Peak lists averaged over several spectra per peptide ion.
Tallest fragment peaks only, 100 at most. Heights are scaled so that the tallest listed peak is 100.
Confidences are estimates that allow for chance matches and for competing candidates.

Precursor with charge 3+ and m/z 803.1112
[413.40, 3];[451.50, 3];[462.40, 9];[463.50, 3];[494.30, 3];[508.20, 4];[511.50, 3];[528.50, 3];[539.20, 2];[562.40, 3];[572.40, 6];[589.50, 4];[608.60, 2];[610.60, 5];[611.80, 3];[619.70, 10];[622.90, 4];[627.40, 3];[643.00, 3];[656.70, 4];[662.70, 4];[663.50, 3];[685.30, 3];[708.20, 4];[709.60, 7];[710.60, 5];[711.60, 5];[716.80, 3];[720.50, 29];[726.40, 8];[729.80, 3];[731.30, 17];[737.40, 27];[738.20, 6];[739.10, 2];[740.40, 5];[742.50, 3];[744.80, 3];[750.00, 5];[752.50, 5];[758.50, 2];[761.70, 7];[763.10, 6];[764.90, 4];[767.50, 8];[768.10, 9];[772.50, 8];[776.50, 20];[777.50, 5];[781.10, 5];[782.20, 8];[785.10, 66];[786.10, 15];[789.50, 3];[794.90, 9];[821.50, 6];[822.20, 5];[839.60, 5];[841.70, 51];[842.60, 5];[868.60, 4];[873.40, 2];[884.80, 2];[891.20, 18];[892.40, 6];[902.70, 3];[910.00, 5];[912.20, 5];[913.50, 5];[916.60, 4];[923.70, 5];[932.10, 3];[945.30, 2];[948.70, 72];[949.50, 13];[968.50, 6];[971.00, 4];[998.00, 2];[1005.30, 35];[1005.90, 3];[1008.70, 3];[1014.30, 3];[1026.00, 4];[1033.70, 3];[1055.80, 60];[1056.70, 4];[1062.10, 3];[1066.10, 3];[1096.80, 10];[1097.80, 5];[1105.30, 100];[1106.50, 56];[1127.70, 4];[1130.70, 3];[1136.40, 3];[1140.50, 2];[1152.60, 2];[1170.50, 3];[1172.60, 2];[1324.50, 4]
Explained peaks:
y5: 572.40
y8++: 462.40
y11++: 619.70
y13++: 720.50
y14++: 785.10
y15++: 841.70
y16++: 891.20
y17++: 948.70
y18++: 1005.30
y19++: 1055.80
y20++: 1105.30
y20+++: 737.40
b6: 627.40
b7: 726.40
b8: 839.60
b9: 968.50
y20-H2O+++: 731.30
Best match: VVVTLDVLEDSNSITLHGINLR [99%]
PTMs: none; Theoretical neutral mass: 2406.3118 Da; Share of listed intensity explained: 55%; Backbone bonds with an ion: 11 of 21; Residues whose order the peaks leave open: D10-S11, N12-I14, T15-H17, G18-R22

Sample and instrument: This one is from Schizosaccharomyces pombe. Note that fragmentation was by CID. MS2 resolution: low (0.5 m/z tolerance).